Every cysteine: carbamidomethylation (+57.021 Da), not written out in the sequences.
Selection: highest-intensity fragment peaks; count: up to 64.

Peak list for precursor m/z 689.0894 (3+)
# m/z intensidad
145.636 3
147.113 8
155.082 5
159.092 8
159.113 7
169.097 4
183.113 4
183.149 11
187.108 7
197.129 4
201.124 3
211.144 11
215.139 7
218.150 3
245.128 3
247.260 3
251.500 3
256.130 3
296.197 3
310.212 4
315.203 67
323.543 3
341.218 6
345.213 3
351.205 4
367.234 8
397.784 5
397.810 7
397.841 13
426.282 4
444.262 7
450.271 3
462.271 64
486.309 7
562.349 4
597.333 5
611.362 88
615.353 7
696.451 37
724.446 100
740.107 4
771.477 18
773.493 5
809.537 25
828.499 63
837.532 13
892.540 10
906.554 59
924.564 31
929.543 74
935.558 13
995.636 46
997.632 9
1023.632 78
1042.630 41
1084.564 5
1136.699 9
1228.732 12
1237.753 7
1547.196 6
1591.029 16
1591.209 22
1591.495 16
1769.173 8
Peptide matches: {"RVGLGQLISVITGPLVFPAK": "firm, 99%"}
Modified residues: none | Calculated mass: 2064.2459 Da | Precursor mass error: +0.2 ppm | Explained intensity: 81% | Cleavages seen: 13 of 19 | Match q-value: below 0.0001 | Protein's organism: Schistosoma mansoni | Order not shown by the fragments: R1-L4, G5-Q6, P14-V16
Fragment matches: 147.113 (y(1)), 218.150 (y(2)), 315.203 (y(3)), 462.271 (y(4)), 771.477 (y(7)), 828.499 (y(8)), 929.543 (y(9)), 1042.630 (y(10)), 1228.732 (y(12)), 426.282 (b(4)), 611.362 (b(6)), 724.446 (b(7)), 837.532 (b(8)), 924.564 (b(9)), 1023.632 (b(10)), 1237.753 (b(12)), 201.124 (y(2)-NH3), 444.262 (y(4)-H2O), 562.349 (y(11)-H2O++), 906.554 (b(9)-H2O), 696.451 (a(7)), 809.537 (a(8)), 995.636 (a(10)), 155.082 (int. GP), 159.113 (int. SV-CO), 169.097 (int. PA), 183.149 (int. PL-CO), 187.108 (int. SV), 197.129 (int. IT-H2O), 211.144 (int. PL), 215.139 (int. IT), 245.128 (int. FP), 256.130 (int. TGP), 310.212 (int. PLV), 367.234 (int. GPLV)

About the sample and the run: The sample material stems from Schistosoma mansoni. Conditions of this sample: material: esophageal fragment; time: adult, 45 days after mouse infection. Protease used: trypsin.